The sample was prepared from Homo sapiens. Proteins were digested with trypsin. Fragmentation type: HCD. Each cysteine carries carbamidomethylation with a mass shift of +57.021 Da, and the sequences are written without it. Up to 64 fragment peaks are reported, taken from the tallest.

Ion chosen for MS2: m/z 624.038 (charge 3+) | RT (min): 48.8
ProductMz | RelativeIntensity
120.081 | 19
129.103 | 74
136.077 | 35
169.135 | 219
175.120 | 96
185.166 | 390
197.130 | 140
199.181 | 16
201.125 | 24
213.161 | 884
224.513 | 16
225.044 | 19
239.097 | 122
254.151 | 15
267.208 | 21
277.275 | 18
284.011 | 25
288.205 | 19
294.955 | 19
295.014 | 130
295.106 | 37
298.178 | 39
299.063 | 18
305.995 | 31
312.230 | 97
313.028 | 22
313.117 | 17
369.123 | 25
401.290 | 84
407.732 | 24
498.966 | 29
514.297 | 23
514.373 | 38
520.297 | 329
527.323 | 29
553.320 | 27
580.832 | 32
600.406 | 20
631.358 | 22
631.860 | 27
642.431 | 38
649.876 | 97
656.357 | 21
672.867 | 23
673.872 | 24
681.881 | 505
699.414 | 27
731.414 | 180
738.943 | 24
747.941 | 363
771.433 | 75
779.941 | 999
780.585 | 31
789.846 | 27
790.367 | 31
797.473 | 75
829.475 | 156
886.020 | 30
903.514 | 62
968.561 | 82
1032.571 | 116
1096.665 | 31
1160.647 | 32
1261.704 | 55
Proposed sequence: VLVPVTTKENM[+15.9949]QILLR
Reliability: very strong
Chemical formula: C83H148N22O24S
Calculated mass: 1869.0758 Da
Protein: Chaperone Ric-8B (RIC8B, Q9NVN3)
Protein positions: 79-94
Protein's organism: Homo sapiens
Neutral mass: 1869.092 Da
Order taken from the database: K8-E9, N10-M11
Explained peaks: 175.120 is y1 | 288.205 is y2 | 401.290 is y3 | 514.373 is y4 | 642.431 is y5 | 903.514 is y7 | 1160.647 is y9 | 580.832 is y9++ | 1261.704 is y10 | 631.358 is y10++ | 681.881 is y11++ | 731.414 is y12++ | 779.941 is y13++ | 520.297 is y13+++ | 829.475 is y14++ | 553.320 is y14+++ | 886.020 is y15++ | 213.161 is b2 | 312.230 is b3 | 968.561 is y8-CH4SO | 649.876 is y11-CH4SO++ | 672.867 is y11-H2O++ | 699.414 is y12-CH4SO++ | 747.941 is y13-CH4SO++ | 771.433 is y13-NH3++ | 797.473 is y14-CH4SO++ | 185.166 is a2 | 169.135 is int(VP-CO) | 197.130 is int(VP) | 201.125 is int(VT) | 298.178 is int(PVT) | 527.323 is int(PVTTK) | 631.860 is y10++ iso1